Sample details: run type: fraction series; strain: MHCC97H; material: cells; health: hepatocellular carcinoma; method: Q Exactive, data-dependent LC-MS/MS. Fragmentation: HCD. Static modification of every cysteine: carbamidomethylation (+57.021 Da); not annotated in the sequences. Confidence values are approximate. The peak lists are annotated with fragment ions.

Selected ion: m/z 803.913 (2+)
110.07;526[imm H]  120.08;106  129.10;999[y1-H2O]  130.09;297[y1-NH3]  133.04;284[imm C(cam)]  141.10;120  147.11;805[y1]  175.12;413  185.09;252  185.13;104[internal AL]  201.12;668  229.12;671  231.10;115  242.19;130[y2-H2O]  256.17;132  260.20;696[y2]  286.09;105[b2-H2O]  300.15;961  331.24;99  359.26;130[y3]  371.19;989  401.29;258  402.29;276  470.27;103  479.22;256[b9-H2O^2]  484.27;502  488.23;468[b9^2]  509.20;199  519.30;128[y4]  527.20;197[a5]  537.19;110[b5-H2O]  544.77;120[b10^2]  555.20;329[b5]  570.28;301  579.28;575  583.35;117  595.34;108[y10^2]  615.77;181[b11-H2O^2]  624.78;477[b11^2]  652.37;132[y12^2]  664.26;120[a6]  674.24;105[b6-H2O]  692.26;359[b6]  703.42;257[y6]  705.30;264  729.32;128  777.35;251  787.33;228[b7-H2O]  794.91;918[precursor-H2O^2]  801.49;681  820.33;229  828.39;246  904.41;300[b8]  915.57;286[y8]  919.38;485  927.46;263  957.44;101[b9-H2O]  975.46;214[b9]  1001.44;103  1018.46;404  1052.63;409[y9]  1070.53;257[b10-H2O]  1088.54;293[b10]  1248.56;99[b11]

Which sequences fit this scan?
[Carbamyl]-EMGGHHIVALCVLK (prob. 99%)